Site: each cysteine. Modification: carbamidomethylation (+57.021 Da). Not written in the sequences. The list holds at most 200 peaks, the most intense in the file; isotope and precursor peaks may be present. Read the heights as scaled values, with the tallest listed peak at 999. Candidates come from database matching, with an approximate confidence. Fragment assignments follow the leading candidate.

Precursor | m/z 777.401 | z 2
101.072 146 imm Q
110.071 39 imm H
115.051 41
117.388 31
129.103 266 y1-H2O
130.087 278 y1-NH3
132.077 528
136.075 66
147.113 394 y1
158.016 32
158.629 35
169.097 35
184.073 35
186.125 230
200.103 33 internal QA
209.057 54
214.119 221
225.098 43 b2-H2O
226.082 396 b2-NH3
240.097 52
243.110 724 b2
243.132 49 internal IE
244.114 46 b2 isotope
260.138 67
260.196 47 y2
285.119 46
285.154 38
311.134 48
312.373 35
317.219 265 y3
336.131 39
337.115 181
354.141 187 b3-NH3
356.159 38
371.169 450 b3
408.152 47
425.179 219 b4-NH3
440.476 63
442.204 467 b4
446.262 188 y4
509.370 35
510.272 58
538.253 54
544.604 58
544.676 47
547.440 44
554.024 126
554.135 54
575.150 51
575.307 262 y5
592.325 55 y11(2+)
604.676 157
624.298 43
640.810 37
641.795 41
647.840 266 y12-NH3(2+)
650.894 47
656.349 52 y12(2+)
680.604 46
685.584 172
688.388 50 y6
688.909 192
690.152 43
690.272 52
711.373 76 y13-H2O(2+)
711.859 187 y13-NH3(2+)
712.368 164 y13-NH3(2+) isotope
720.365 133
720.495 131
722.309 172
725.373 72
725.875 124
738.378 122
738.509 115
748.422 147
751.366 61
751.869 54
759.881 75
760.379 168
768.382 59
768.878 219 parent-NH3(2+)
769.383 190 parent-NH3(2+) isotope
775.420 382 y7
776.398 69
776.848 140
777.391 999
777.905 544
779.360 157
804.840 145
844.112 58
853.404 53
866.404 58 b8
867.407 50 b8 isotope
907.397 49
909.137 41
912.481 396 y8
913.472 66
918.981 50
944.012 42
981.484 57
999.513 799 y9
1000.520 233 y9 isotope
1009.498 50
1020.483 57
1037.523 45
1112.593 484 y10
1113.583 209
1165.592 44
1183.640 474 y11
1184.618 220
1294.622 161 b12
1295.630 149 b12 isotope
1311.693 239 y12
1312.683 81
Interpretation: NQQALSHSIEEGLK
Estimated confidence: confident, 99%
Also possible: none
Elemental formula: C65H108N20O24; Intensity explained: 54%; Cleavages seen: 12 of 13; Organism: Homo sapiens; Neutral mass: 1552.787 Da; Residues the ladder does not order: N1-Q2

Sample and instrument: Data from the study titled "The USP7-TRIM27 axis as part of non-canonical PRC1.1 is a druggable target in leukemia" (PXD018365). Sample organism: Homo sapiens. The study examines how the deubiquitinase USP7 and TRIM27 contribute to the non-canonical PRC1.1 Polycomb complex in leukemia cells. GFP-tagged Polycomb subunits or USP7 were pulled down from K562 nuclear extracts, and interactors were quantified label-free. Pull-downs compared USP7 inhibitor (P22077) treatment with DMSO vehicle. Sample details: strain: K562; genotype: expressing GFP-RING1B; treatment: vehicle (DMSO); extract: GFP-Trap pull-down. The protein sample was treated with trypsin for digestion. Note that the data were acquired on Q Exactive with HCD fragmentation.